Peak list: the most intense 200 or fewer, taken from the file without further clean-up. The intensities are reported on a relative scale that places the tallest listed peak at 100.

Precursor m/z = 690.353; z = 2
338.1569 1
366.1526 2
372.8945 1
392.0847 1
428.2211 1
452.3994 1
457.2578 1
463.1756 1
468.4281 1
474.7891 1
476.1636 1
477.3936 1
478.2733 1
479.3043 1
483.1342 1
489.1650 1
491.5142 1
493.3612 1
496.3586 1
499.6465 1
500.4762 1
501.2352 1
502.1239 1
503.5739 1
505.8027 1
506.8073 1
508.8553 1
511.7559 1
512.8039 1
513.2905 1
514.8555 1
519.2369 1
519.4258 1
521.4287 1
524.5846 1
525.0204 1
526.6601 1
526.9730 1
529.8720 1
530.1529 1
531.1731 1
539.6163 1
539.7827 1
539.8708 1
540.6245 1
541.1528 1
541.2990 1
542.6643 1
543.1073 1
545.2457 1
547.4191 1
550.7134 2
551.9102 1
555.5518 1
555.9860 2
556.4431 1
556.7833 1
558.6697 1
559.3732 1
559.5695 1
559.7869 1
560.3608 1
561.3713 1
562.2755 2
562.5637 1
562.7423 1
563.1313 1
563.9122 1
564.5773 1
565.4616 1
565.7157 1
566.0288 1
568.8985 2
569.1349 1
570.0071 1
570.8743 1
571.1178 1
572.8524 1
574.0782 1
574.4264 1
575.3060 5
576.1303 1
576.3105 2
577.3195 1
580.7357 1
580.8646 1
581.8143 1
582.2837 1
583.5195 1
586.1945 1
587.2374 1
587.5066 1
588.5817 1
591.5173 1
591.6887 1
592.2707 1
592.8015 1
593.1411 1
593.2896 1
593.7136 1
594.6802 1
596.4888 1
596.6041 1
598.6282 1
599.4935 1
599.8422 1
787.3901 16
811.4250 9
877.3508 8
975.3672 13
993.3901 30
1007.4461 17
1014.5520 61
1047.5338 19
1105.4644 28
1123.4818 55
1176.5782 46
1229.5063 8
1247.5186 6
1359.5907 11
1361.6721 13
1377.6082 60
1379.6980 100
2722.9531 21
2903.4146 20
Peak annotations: y5 (575.3060), y9 (1014.5520), b4 (366.1526), b6 +PV (562.2755), b10 (1047.5338), b11 +E (1176.5782), b6-NH3 (545.2457), b8-H2O (787.3901), a4 (338.1569), prec (1379.6980), y5 isotope (576.3105), y5 2nd isotope (577.3195)
Matches:
1. GGNHPVKDLEEGK (prob. 0.90)
Molecular formula: C58H94N18O21 | Calculated monoisotopic mass: 1378.6841 Da | Bond coverage: 5 of 12 | From protein: Carbamoyl phosphate synthase small chain (carA, Q181J1) | Protein positions: 268-280 | Organism: Clostridioides difficile | Order not fixed by the main ion series: G1-H4, P5-V6, K7-D8, L9-E10, G12-K13

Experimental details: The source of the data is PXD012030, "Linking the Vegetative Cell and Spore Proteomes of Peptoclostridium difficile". The sample was sourced from Clostridioides difficile 630. Recorded for this sample: strain: 630; method: 15N metabolic labelling; ZIC-HILIC fractionation; nanoLC FT-ICR MS/MS. Proteolysis: trypsin.